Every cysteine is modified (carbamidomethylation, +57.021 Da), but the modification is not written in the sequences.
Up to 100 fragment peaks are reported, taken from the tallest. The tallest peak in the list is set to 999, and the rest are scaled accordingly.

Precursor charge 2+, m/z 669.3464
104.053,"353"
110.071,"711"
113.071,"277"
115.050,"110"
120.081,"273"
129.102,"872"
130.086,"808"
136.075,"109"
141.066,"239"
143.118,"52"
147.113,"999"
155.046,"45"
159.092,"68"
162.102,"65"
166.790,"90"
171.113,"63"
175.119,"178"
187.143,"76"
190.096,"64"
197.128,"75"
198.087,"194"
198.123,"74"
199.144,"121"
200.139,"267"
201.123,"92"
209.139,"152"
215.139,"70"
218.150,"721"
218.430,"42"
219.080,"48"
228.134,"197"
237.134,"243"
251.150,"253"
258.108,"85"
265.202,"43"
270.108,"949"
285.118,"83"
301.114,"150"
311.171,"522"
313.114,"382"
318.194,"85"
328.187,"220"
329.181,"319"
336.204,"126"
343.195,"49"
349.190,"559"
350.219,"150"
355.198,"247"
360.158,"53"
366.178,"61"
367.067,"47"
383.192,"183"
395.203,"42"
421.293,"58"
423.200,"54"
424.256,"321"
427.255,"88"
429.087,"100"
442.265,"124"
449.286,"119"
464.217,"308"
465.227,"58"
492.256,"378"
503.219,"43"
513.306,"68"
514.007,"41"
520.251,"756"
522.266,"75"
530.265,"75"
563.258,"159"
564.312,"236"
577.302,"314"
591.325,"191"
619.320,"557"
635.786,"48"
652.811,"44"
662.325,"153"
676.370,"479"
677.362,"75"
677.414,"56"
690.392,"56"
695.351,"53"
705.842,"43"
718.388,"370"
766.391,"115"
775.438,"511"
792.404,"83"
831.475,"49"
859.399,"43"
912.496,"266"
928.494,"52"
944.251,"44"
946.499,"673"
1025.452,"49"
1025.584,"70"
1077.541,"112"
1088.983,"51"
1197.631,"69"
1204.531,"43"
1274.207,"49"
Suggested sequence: (+43.01)-PGDLHVVLDMAK (near certain, 99%)
PTMs: carbamylation on the N-terminus
Chemical formula: C58H96N16O18S
Monoisotopic mass: 1336.6809 Da
Precursor mass error: -2.0 ppm
Source protein: Pre-rRNA-processing protein TSR1 homolog (TSR1, Q2NL82)
Protein positions: 140-151
Organism: Homo sapiens
Measured neutral mass: 1336.678 Da
Order not fixed by the main ion series: none
Ion assignments: Imm-M = 104.053, Imm-H = 110.071, a_1 = 113.071, y_1-H2O = 129.102, y_1-NH3 = 130.086, b_1 = 141.066, y_1 = 147.113, b_2 = 198.087, y_2-H2O = 200.139, y_2-NH3 = 201.123, y_2 = 218.150, a_3 = 285.118, b_3 = 313.114, int(VLD) = 328.187, int(HVV) = 336.204, y_3 = 349.190, int(LHV) = 350.219, int(LDM) = 360.158, int(DLH) = 366.178, int(GDLH) = 423.200, int(VVLD) = 427.255, int(LHVV) = 449.286, y_4 = 464.217, b_5 = 563.258, y_5 = 577.302, b_6 = 662.325, y_6 = 676.370, y_7 = 775.438, y_8 = 912.496, y_9 = 1025.584, y_11 = 1197.631

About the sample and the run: The sample was obtained from Homo sapiens. Peptides were generated by digestion with trypsin. Fragmentation type: HCD.